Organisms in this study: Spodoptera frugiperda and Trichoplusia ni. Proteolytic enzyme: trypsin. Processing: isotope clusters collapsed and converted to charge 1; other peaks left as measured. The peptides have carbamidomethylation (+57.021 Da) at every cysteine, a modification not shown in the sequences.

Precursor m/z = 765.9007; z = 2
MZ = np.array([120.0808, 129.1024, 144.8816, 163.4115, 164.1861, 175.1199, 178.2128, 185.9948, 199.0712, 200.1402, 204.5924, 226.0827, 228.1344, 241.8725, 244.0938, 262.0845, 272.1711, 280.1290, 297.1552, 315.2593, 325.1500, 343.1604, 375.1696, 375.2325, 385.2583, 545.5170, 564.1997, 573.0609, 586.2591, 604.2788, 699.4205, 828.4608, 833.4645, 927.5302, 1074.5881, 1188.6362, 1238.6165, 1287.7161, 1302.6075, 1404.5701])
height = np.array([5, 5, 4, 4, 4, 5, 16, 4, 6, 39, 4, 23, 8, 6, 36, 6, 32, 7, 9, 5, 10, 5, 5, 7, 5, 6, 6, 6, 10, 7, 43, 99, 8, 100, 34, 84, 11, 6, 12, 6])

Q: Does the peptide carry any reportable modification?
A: No modifications to list.

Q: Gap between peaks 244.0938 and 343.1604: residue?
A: gap=99.0666; residue=valine (V); residue mass=99.0684

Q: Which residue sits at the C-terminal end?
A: Arginine [R].

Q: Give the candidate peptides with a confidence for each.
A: ENVNFVESLNLPR
Probability correct: 99%

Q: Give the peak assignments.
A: 120.0808 = immonium F; 175.1199 = y(1); 200.1402 = LN-CO internal; 226.0827 = b(2)-H2O; 228.1344 = LN internal; 244.0938 = b(2); 272.1711 = y(2); 325.1500 = b(3)-H2O; 343.1604 = b(3); 385.2583 = y(3); 586.2591 = b(5)-H2O; 604.2788 = b(5); 699.4205 = y(6); 828.4608 = y(7); 927.5302 = y(8); 1074.5881 = y(9); 1188.6362 = y(10); 1287.7161 = y(11)

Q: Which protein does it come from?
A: RNA polymerase I-specific transcription initiation factor RRN3 isoform X1 (LOC118267322, A0A9R0D1P6, Spodoptera frugiperda), residues 412 to 424; number of other genes with the same peptide: 2.

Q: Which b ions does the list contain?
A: b2, b3 and b5.

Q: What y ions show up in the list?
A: y1, y2, y3, y6, y7, y8, y9, y10 and y11.

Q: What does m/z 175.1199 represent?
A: What appears at m/z 175.1199 is y(1), namely the last residue (R), charge 1+.